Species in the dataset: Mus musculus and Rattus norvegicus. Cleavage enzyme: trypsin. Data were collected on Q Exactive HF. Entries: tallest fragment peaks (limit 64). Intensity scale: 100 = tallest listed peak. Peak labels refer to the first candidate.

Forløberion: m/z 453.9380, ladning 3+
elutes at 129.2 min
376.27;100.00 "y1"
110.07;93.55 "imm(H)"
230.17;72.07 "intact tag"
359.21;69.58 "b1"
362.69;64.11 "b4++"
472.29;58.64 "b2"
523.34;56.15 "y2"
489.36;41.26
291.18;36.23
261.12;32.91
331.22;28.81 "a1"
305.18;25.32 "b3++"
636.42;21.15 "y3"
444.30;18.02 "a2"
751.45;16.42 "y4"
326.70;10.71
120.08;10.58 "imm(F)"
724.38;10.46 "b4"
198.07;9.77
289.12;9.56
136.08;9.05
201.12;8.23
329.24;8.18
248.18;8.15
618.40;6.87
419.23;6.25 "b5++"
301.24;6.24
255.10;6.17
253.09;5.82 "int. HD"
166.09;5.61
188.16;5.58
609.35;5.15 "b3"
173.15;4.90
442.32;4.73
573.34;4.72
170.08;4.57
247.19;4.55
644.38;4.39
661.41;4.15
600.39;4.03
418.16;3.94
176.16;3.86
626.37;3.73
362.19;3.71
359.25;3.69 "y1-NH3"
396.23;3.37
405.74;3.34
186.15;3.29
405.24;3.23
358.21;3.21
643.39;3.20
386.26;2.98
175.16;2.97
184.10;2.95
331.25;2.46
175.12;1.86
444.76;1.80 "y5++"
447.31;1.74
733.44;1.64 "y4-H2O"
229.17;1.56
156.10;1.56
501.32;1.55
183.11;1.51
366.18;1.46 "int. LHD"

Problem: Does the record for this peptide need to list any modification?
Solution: Yes, the peptide carries a TMT 6/10/11-plex tag on the N-terminus and a TMT 6/10/11-plex tag on K7.

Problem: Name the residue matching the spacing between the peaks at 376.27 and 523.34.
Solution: The residue mass of phenylalanine (F) is 147.07, which matches the gap of 147.07.

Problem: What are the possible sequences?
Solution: (+229.16)-ELHDLFK(+229.16) [99%]

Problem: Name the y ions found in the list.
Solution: y1, y2, y3, y4 and y5.

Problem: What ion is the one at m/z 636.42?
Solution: At m/z 636.42 the ion is y3, which denotes the last 3 residues (LFK), charge 1+.

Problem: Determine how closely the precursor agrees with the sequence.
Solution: Since the calculated m/z is 453.9394, the error works out to -3.1 ppm.